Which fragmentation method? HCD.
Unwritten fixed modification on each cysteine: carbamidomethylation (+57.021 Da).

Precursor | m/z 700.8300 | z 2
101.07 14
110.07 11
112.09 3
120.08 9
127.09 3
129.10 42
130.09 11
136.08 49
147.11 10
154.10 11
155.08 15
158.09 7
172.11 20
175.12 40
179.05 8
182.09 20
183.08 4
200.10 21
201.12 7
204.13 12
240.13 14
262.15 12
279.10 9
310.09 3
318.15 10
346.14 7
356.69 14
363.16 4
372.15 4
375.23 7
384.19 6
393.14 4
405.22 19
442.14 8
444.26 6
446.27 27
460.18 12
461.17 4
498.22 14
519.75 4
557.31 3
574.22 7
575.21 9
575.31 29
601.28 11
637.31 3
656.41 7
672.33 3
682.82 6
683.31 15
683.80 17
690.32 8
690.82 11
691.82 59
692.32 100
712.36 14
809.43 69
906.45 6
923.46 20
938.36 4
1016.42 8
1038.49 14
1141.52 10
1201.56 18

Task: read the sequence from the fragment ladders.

The neutral mass of the precursor (m/z 700.8300, 2+) is 1399.645 Da.

y series, reading in from the C-terminus, initial value water plus a proton (19.018):
y1 175.12: +156.10 = R
y2 262.15: +87.03 = S
y3 375.23: +113.08 = L/I
y4 446.27: +71.04 = A
y5 575.31: +129.04 = E
y6 712.36: +137.05 = H
y7 809.43: +97.07 = P
y8 923.46: +114.03 = N
y9 1038.49: +115.03 = D
y10 1201.56: +163.07 = Y
Delta (MH+ - last y): 199.09 = a gap that could be A + Q

From a start of one proton (1.007), the b ions read from the N-terminal end:
b2 200.10: +199.09 = a gap that could be A + Q
b3 363.16: +163.06 = Y

The steps fix [199.09]YDNPHEALSR, where a mass stands for residues that they leave open. Leu and Ile weigh the same, so both are written L.

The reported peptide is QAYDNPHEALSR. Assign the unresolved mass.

- QA: calculated 199.096, observed 199.09
Calculated mass 1399.648 Da; observed 1399.645 Da.

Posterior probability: 99%
Fragment assignments: 101.07 a1; 110.07 immonium H; 112.09 immonium R-NH3; 136.08 immonium Y; 158.09 y1-NH3; 172.11 a2; 175.12 y1; 182.09 b2-H2O; 183.08 b2-NH3; 200.10 b2; 201.12 LS internal; 262.15 y2; 279.10 YD internal; 346.14 b3-NH3; 356.69 y6^2+; 363.16 b3; 375.23 y3; 393.14 YDN internal; 405.22 y7^2+; 446.27 y4; 460.18 b4-H2O; 519.75 y9^2+; 557.31 y5-H2O; 574.22 b5-H2O; 575.21 b5-NH3; 575.31 y5; 601.28 y10^2+; 691.82 precursor-H2O^2+; 692.32 precursor-NH3^2+; 712.36 y6; 809.43 y7; 923.46 y8; 938.36 b8-NH3; 1038.49 y9; 1201.56 y10